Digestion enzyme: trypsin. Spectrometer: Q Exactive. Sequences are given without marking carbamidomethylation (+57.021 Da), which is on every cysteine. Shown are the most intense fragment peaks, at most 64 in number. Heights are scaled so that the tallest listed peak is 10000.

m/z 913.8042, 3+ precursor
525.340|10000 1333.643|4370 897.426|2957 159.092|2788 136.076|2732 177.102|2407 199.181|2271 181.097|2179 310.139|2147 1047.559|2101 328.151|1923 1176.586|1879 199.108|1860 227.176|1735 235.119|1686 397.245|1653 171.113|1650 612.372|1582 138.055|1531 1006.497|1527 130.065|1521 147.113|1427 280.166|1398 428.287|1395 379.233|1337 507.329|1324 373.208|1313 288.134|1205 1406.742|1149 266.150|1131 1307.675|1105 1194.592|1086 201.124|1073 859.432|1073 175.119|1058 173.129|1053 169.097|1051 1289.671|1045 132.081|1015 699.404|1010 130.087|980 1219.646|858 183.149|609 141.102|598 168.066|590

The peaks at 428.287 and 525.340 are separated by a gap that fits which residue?
Measured gap 97.053 versus residue mass 97.053: a match to proline (P).

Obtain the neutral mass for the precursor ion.
2738.391 Da, calculated as (m/z − 1.00728) × 3.

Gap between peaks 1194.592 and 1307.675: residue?
Gap of 113.083 observed, consistent with residue mass 113.084 for leucine or isoleucine (L/I).

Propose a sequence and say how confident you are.
LLEPHCFPLSLVPTEFCSSPPALK
How sure: firm
Alternative assignments: none

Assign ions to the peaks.
  147.113 y1
  428.287 y4
  525.340 y5
  612.372 y6
  699.404 y7
  859.432 y8
  1006.497 y9
  1333.643 y12
  227.176 b2
  897.426 b7
  1194.592 b10
  1307.675 b11
  1406.742 b12
  130.087 y1-17
  1176.586 b10-18
  1289.671 b11-18
  199.181 a2
  141.102 internal PA-28
  169.097 internal PA
  171.113 internal PT-28
  173.129 internal LS-28
  181.097 internal PT-18
  199.108 internal PT
  201.124 internal LS
  235.119 internal PH
  266.150 internal PPA
  310.139 internal PTE-18
  328.151 internal PTE
  379.233 internal PPAL
  397.245 internal SLVP

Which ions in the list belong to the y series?
y1, y4, y5, y6, y7, y8, y9 and y12.

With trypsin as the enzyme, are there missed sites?
No, none.

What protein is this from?
Complement component C7 (C7, A0A9L0TLN0), residues 768 to 791.

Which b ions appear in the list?
b2, b7, b10, b11 and b12.